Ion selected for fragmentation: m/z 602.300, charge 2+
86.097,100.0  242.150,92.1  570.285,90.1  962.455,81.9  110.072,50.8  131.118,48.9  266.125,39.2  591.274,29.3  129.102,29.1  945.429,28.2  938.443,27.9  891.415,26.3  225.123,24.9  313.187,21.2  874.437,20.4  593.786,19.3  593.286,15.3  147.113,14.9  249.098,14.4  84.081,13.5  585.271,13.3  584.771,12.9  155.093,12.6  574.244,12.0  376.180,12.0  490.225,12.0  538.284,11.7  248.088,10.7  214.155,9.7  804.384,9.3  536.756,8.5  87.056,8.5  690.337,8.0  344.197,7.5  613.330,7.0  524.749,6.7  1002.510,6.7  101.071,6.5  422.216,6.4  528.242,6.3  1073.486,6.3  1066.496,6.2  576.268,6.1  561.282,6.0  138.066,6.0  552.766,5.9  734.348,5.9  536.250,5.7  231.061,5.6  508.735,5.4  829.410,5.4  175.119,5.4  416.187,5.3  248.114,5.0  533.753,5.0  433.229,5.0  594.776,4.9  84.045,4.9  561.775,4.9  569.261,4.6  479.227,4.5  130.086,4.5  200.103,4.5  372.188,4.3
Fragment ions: 84.05 (Imm-Q-NH3) | 84.08 (Imm-K-NH3) | 86.10 (Imm-L/I) | 87.06 (Imm-N) | 101.07 (Imm-Q) | 200.10 (int QA) | 214.16 (a2) | 225.12 (b2-NH3) | 231.06 (y2-NH3) | 242.15 (b2) | 248.09 (y2) | 313.19 (b3) | 372.19 (int ASNV) | 376.18 (y3) | 490.23 (y4) | 536.76 (y10-H2O++) | 574.24 (y5-NH3) | 591.27 (y5) | 593.79 (parent-NH3++) | 613.33 (b6) | 690.34 (y6) | 804.38 (y7) | 891.42 (y8) | 945.43 (y9-NH3) | 962.46 (y9) | 1073.49 (y10-NH3)
Best hit: LQASNVTNKND
Confidence: 0.99
PTMs: none | Molecular formula: C48H82N16O20 | Theoretical neutral mass: 1202.5891 Da | Intensity explained: 51% | Cleavages seen: 8 of 10 | Measured neutral mass: 1202.585 Da

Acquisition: Species sampled: Homo sapiens. Experimental condition: material: glioblastoma cell line cells. Spectra were acquired by HCD fragmentation.